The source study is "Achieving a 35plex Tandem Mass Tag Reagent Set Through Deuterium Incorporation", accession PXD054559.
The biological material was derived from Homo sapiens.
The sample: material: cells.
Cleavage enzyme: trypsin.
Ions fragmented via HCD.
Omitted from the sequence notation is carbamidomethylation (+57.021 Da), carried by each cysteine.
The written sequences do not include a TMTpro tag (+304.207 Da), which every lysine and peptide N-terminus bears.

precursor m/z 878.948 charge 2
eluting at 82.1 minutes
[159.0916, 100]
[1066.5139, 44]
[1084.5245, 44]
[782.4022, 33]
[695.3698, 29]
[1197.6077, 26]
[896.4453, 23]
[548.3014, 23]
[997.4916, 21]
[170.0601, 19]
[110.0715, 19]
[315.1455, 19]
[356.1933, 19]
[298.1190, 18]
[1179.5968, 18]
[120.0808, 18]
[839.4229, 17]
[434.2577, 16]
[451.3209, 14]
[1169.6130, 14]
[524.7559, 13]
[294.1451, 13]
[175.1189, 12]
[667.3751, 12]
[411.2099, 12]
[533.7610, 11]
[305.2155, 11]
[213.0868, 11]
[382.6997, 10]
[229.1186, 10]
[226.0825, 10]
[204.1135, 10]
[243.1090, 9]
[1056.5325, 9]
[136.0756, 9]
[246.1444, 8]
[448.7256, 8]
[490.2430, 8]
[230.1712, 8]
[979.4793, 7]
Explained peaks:
120.0808  imm. F
159.0916  imm. W
229.1186  y_2-17
243.1090  QN internal
246.1444  y_2
305.2155  cleaved tag
315.1455  WQ internal
356.1933  y_3-18
434.2577  b_1
548.3014  b_2
667.3751  a_3
695.3698  b_3
782.4022  b_4
839.4229  b_5
896.4453  b_6
979.4793  b_7-18
997.4916  b_7
1056.5325  a_8
1066.5139  b_8-18
1084.5245  b_8
1169.6130  a_9
1179.5968  b_9-18
1197.6077  b_9
Peptide call: ENFSGGTSLWQNI
Chance of being right: 0.99
PTMs: only the fixed ones; Matched intensity: 72%; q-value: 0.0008; Source protein: Calcium/calmodulin-dependent protein kinase type II subunit delta (CAMK2D, Q13557); Residues: 487-499; Protein's organism: Homo sapiens; Observed mass: 1755.881 Da; Residues the ladder does not order: W10-Q11, N12-I13